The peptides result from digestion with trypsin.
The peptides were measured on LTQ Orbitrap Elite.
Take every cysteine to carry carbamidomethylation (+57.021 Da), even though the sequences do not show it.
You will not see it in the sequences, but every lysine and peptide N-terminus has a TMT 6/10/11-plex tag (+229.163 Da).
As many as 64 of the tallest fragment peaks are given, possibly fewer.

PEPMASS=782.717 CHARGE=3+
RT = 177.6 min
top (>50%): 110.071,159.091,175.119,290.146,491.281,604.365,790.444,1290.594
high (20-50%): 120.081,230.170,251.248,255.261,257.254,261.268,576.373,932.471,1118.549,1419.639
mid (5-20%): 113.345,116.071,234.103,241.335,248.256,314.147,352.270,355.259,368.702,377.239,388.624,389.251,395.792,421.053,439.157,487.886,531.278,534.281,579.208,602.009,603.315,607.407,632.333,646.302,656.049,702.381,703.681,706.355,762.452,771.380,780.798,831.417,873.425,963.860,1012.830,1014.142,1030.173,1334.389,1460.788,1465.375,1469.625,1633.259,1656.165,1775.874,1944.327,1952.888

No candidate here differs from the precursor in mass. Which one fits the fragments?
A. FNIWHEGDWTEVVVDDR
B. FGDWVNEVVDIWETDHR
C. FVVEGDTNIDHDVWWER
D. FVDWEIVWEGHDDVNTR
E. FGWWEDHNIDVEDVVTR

The answer is FNIWHEGDWTEVVVDDR, option A.

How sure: 99%
Peak identities:
| m/z | ion |
|---|---|
| 110.071 | immonium H |
| 120.081 | immonium F |
| 159.091 | immonium W |
| 175.119 | y1 |
| 230.170 | tag ion |
| 290.146 | y2 |
| 377.239 | b1 |
| 439.157 | int. HEGD |
| 491.281 | b2 |
| 576.373 | a3 |
| 603.315 | y5 |
| 604.365 | b3 |
| 702.381 | y6 |
| 762.452 | a4 |
| 790.444 | b4 |
| 831.417 | y7 |
| 932.471 | y8 |
| 1118.549 | y9 |
| 1290.594 | y11 |
| 1419.639 | y12 |
| 1952.888 | y16-17 |